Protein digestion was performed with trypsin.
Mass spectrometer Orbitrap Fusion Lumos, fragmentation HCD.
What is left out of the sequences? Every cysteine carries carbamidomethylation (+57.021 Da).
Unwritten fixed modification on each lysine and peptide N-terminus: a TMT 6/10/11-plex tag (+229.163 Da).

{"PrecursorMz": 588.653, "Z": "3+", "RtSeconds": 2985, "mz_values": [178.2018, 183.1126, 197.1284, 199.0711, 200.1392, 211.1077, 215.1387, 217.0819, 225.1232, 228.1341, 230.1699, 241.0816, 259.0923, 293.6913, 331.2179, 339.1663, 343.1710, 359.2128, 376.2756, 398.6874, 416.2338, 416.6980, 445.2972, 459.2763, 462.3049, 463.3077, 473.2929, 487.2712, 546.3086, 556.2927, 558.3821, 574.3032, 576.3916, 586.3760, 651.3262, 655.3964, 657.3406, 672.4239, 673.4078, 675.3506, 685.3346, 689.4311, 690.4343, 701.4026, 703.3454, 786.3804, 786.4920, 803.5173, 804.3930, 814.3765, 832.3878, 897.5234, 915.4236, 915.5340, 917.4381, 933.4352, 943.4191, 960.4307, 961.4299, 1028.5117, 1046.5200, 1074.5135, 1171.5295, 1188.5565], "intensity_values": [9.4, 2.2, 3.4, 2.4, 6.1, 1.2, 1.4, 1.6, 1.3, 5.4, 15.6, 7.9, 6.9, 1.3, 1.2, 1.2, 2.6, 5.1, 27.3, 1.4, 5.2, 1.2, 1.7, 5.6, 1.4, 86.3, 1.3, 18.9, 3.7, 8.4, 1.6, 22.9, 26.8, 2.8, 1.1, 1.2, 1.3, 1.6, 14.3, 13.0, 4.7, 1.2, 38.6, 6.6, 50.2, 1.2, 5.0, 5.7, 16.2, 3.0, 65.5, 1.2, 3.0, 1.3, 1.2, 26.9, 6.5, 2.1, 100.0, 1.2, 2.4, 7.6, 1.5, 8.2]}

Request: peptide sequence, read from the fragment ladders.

Converting the precursor at m/z 588.653 (3+) to neutral mass gives 1762.937 Da.

The y ions, taken from the C-terminus, build up from water plus a proton (19.018):
y1 376.2756: +357.2578 = K(+229.16)
y2 463.3077: +87.0321 = S
y3 576.3916: +113.0839 = L/I
y4 690.4343: +114.0427 = N
y5 803.5173: +113.0830 = L/I
From the final y ion to the whole peptide (MH+): 960.43 = a gap that this step does not resolve

b ladder as read from the N-terminus, with a proton (1.007) as the base:
b1 359.2128: +358.2055 = E with the terminal +229.16
b2 416.2338: +57.0210 = G
b3 487.2712: +71.0374 = A
b4 574.3032: +87.0320 = S
b5 703.3454: +129.0422 = E
b6 832.3878: +129.0424 = E
b7 961.4299: +129.0421 = E
b8 1074.5135: +113.0836 = L/I
b9 1188.5565: +114.0430 = N
Last b -> MH+ - H2O (whole peptide): 557.38 = a gap that this step does not resolve

Matched to EGASEEEINLSK, 1762.935 Da calc. Telling L from I takes more than these masses.

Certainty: very strong
Assignments:
199.0711 → internal-SE-H2O
200.1392 → internal-IN-CO
217.0819 → internal-SE
228.1341 → internal-IN
230.1699 → tag ion
241.0816 → internal-EE-H2O
259.0923 → internal-EE
331.2179 → a1+
359.2128 → b1+
376.2756 → y1+
416.2338 → b2+
445.2972 → y2-H2O+
459.2763 → a3+
463.3077 → y2+
487.2712 → b3+
546.3086 → a4+
556.2927 → b4-H2O+
558.3821 → y3-H2O+
574.3032 → b4+
576.3916 → y3+
672.4239 → y4-H2O+
673.4078 → y4-NH3+
675.3506 → a5+
685.3346 → b5-H2O+
690.4343 → y4+
703.3454 → b5+
786.4920 → y5-NH3+
803.5173 → y5+
804.3930 → a6+
814.3765 → b6-H2O+
832.3878 → b6+
915.5340 → y6-NH3+
933.4352 → a7+
943.4191 → b7-H2O+
961.4299 → b7+
1046.5200 → a8+
1074.5135 → b8+
1171.5295 → b9-NH3+
1188.5565 → b9+